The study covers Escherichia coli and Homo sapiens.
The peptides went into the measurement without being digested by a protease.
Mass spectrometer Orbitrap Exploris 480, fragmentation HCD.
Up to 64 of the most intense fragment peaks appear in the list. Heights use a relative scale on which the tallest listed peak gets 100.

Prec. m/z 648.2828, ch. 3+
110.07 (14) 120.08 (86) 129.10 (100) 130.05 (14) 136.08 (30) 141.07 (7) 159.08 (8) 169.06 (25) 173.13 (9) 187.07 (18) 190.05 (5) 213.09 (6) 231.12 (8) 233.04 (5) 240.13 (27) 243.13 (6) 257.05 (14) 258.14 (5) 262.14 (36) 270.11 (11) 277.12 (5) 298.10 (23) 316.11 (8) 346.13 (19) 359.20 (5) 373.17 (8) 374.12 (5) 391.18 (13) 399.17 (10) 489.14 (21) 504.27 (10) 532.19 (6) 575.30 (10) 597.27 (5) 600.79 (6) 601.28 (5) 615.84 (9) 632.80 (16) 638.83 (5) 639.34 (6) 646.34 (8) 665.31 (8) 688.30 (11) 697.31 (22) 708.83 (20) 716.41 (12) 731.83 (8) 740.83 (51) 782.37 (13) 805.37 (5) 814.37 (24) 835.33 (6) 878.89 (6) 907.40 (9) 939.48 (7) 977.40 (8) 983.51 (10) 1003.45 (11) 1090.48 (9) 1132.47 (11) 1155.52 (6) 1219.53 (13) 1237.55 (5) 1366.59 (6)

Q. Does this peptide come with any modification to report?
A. Yes, it has oxidation on M11.

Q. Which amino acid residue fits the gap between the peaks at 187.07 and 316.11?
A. The gap comes to 129.04. The residue that fits is glutamate (E), residue mass 129.04.

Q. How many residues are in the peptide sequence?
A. The peptide has 17 residues.

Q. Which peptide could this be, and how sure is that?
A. EGEFSEAREDM(+15.99)AALEKD
Match probability: 0.99

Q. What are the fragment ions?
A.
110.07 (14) [?] 120.08 (86) [Imm-F] 129.10 (100) [?] 130.05 (14) [?] 136.08 (30) [?] 141.07 (7) [?] 159.08 (8) [a2] 169.06 (25) [b2-H2O] 173.13 (9) [?] 187.07 (18) [b2] 190.05 (5) [?] 213.09 (6) [?] 231.12 (8) [?] 233.04 (5) [?] 240.13 (27) [EK-H2O internal] 243.13 (6) [LE internal] 257.05 (14) [?] 258.14 (5) [EK internal] 262.14 (36) [y2] 270.11 (11) [?] 277.12 (5) [EF internal] 298.10 (23) [b3-H2O] 316.11 (8) [b3] 346.13 (19) [?] 359.20 (5) [?] 373.17 (8) [y3-H2O] 374.12 (5) [?] 391.18 (13) [y3] 399.17 (10) [?] 489.14 (21) [?] 504.27 (10) [y4] 532.19 (6) [?] 575.30 (10) [y5] 597.27 (5) [?] 600.79 (6) [y11-CH4SO 2+] 601.28 (5) [?] 615.84 (9) [?] 632.80 (16) [y11 2+] 638.83 (5) [?] 639.34 (6) [?] 646.34 (8) [y6] 665.31 (8) [?] 688.30 (11) [?] 697.31 (22) [y12 2+] 708.83 (20) [y13-CH4SO 2+] 716.41 (12) [?] 731.83 (8) [y13-H2O 2+] 740.83 (51) [y13 2+] 782.37 (13) [y14-CH4SO 2+] 805.37 (5) [y14-H2O 2+] 814.37 (24) [y14 2+] 835.33 (6) [?] 878.89 (6) [y15 2+] 907.40 (9) [y16 2+] 939.48 (7) [?] 977.40 (8) [?] 983.51 (10) [?] 1003.45 (11) [?] 1090.48 (9) [?] 1132.47 (11) [?] 1155.52 (6) [?] 1219.53 (13) [?] 1237.55 (5) [?] 1366.59 (6) [?]

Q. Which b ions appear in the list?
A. b2 and b3.

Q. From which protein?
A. Tubulin alpha-1A chain (TUBA1A, Q71U36, Homo sapiens), residues 415 to 431; number of other genes with the same peptide: 3.

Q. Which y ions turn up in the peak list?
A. y2, y3, y4, y5, y6, y11, y12, y13, y14, y15 and y16.

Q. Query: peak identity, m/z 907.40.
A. That peak, m/z 907.40, is y16 2+: the last 16 residues (GEFSEAREDMAALEKD), charge 2+.